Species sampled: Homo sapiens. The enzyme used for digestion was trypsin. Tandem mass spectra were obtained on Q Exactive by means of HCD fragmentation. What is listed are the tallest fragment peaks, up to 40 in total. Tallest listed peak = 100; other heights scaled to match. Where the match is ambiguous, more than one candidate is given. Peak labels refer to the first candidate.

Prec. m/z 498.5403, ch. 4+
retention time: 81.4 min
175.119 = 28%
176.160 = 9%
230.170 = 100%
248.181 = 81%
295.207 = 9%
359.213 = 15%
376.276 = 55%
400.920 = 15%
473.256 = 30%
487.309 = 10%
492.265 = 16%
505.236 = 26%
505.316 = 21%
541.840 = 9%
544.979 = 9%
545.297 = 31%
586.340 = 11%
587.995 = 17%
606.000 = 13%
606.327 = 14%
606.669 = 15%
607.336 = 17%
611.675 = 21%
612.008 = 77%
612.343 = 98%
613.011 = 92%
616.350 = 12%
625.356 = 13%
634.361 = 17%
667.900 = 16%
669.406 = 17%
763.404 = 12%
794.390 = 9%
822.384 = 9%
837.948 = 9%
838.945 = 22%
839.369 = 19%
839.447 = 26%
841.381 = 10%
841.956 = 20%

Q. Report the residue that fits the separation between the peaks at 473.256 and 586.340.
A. The interval measures 113.084 and matches leucine or isoleucine (L/I), residue mass 113.084.

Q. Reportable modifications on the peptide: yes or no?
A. Affirmative: a TMT 6/10/11-plex tag on the N-terminus, a TMT 6/10/11-plex tag on K5 and a TMT 6/10/11-plex tag on K10.

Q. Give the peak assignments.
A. 376.28 [y1]; 505.32 [y2]; 634.36 [y3]; 763.40 [y4]; 625.36 [y6++]; 544.98 [y9+++]; 359.21 [b1]; 473.26 [b2]; 586.34 [b3]; 487.31 [y2-H2O]; 616.35 [y3-H2O]; 541.84 [b5-NH3++]; 230.17 [tag ion]

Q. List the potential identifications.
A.
  (tmt)-ENLRK(tmt)EEEEK(tmt), secure

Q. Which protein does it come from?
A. Intersectin-2 (ITSN2, Q9NZM3), residues 706 to 715.

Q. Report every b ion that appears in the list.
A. b1, b2 and b3.

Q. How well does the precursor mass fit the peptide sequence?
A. The m/z should be 498.5399 in theory, so the error is +0.9 ppm.

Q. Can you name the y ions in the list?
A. y1, y2, y3, y4, y6 and y9.